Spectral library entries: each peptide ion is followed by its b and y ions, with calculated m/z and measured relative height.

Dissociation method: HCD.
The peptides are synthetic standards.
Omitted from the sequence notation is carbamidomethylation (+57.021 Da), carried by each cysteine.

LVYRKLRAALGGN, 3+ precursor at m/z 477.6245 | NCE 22
133.061 362 y1
190.082 88 y2
213.160 35 b2
247.104 45 y3
360.188 11 y4
387.255 6 b6^2+
465.306 12 b7^2+
500.824 4 b8^2+
502.262 4 y6
536.343 39 b9^2+
592.885 197 b10^2+
609.857 148 y11^2+
621.396 301 b11^2+
649.906 999 b12^2+
659.391 65 y12^2+
771.447 4 y8

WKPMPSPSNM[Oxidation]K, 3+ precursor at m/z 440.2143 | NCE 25
147.113 106 y1
272.141 14 b4^2+
294.148 26 y2
296.642 500 y5^2+
315.182 47 b2
320.667 66 b5^2+
364.183 102 b6^2+
388.684 101 y7^2+
408.191 46 y3
412.234 9 b3
454.204 8 y8^2+
495.223 210 y4
502.731 14 y9^2+
543.275 143 b4
566.778 81 y10^2+
586.765 6 b10^2+
592.276 999 y5
679.308 141 y6
727.360 75 b6
776.361 119 y7
1004.454 7 y9

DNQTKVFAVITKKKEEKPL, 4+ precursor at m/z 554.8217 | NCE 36
132.102 161 y1
229.155 999 y2
230.077 120 b2
294.143 11 b5^2+
357.250 55 y3
358.136 49 b3
367.561 12 y9^3+
372.219 12 y6^2+
405.255 70 y10^3+
436.266 33 y7^2+
438.278 57 y11^3+
452.730 13 b8^2+
459.183 99 b4
461.957 29 y12^3+
486.292 40 y4
500.314 77 y8^2+
502.264 10 b9^2+
510.980 31 y13^3+
544.003 26 y14^3+
550.837 407 y9^2+
586.701 25 y15^3+
587.278 43 b5
607.379 445 y10^2+
609.330 41 b11^2+
620.384 29 y16^3+
656.914 222 y11^2+
663.377 83 b17^3+
686.347 139 b6
692.432 239 y12^2+
743.430 68 y6
765.966 143 y13^2+
815.501 71 y14^2+
833.415 57 b7
871.525 66 y7
904.452 54 b8
999.620 21 y8
1003.521 20 b9
1100.667 24 y9

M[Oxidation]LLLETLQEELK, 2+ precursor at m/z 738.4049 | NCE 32
147.113 80 y1
260.197 80 y2
261.127 707 b2
374.211 999 b3
389.239 52 y3
487.295 66 b4
518.282 109 y4
616.337 30 b5
646.341 110 y5
717.385 24 b6
759.425 137 y6
830.469 21 b7
860.472 345 y7
989.515 553 y8
1102.599 732 y9
1215.683 441 y10
1328.767 41 y11

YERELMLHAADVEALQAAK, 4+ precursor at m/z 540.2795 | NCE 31
147.113 59 y1
209.126 5 y4^2+
218.150 53 y2
265.668 34 y5^2+
289.187 125 y3
301.187 11 y6^2+
417.246 154 y4
443.880 7 b11^3+
530.330 180 y5
536.766 148 b8^2+
572.284 126 b9^2+
601.367 264 y6
607.803 78 b10^2+
665.316 999 b11^2+
691.341 8 b5
714.851 196 b12^2+
730.409 50 y7
779.372 257 b13^2+
814.891 129 b14^2+
822.381 26 b6
935.462 90 b16^2+
935.466 90 b7
1072.524 22 b8

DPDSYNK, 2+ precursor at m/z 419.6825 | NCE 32
147.113 999 y1
213.087 207 b2
261.156 403 y2
328.114 43 b3
362.169 346 y6^2+
424.219 119 y3
511.251 198 y4
626.278 500 y5

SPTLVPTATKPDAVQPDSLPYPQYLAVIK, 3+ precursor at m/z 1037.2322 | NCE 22
147.113 8 y1
185.092 12 b2
260.197 16 y2
286.140 44 b3
359.265 14 y3
399.224 310 b4
430.302 15 y4
466.284 18 y8^2+
498.292 964 b5
543.386 14 y5
596.342 111 y10^2+
652.884 16 y11^2+
689.882 8 b14^2+
696.393 16 b7
696.400 16 y12^2+
753.912 110 b15^2+
753.914 110 y13^2+
767.430 19 b8
802.438 196 b16^2+
802.440 196 y14^2+
859.952 27 b17^2+
866.469 51 y15^2+
868.477 13 b9
903.468 40 b18^2+
931.561 84 y8
951.522 112 y17^2+
960.010 191 b19^2+
1008.536 23 b20^2+
1009.036 12 y18^2+
1057.562 16 y19^2+
1090.068 24 b21^2+
1094.625 19 y9
1172.133 14 y21^2+
1191.677 418 y10
1207.652 12 y22^2+
1258.176 17 y23^2+
1304.761 15 y11
1306.702 999 y24^2+
1340.697 11 b25^2+
1356.236 74 y25^2+
1378.758 39 b14
1391.793 23 y12
1412.778 16 y26^2+
1506.816 84 b15
1506.820 84 y13
1603.869 115 b16
1603.873 115 y14
1731.932 11 y15
1919.012 17 b19

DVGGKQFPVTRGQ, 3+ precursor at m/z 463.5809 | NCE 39
147.076 44 y1
204.098 39 y2
215.103 123 b2
272.124 13 b3
329.146 21 b4
329.188 99 y6^2+
360.199 44 y3
457.241 40 b5
461.247 447 y4
530.799 6 y9^2+
559.309 4 y10^2+
560.315 329 y5
585.299 133 b6
587.820 13 y11^2+
657.368 999 y6
732.367 53 b7
804.436 285 y7
932.495 111 y8

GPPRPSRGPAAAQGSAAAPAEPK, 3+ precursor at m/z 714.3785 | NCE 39
147.113 310 y1
155.081 65 b2
244.166 999 y2
252.134 12 b3
373.208 10 y3
374.714 14 b7^2+
408.235 84 b4
444.245 8 y4
487.270 10 b10^2+
522.789 26 b11^2+
541.298 84 y5
558.307 57 b12^2+
592.320 10 b6
612.335 23 y6
620.320 8 y14^2+
622.336 31 b13^2+
650.847 57 b14^2+
694.363 100 b15^2+
729.882 308 b16^2+
765.400 428 b17^2+
800.919 434 b18^2+
805.443 9 b8
841.441 20 y9
849.445 72 b19^2+
884.964 130 b20^2+
898.463 17 y10
949.485 291 b21^2+

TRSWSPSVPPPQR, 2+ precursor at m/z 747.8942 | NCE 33
175.119 887 y1
258.156 268 b2
345.188 120 b3
400.230 97 y3
439.248 69 y8^2+
497.283 220 y4
594.336 999 y5
618.299 78 b5
697.370 126 y12^2+
780.436 88 y7
802.384 125 b7
877.489 573 y8
901.453 853 b8
964.521 214 y9
1150.600 153 y10
1237.632 355 y11
1320.670 155 b12

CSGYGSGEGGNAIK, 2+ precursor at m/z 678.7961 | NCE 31
147.113 104 y1
248.070 355 b2
305.091 456 b3
468.155 64 b4
502.298 45 y5
559.320 169 y6
688.362 62 y7
745.384 282 y8
832.416 251 y9
889.437 999 y10
1052.501 186 y11
1109.522 372 y12
1196.554 100 y13

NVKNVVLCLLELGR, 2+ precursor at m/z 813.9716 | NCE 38
175.119 190 y1
214.119 387 b2
232.140 138 y2
342.214 250 b3
345.224 379 y3
456.257 331 b4
464.258 6 b8^2+
474.267 155 y4
487.279 5 y8^2+
555.325 139 b5
587.351 168 y5
654.393 35 b6
700.435 180 y6
707.416 65 y12^2+
767.477 16 b7
860.466 491 y7
973.550 841 y8
1040.592 5 b9
1072.618 999 y9
1153.676 6 b10
1171.687 573 y10
1285.730 937 y11
1413.825 271 y12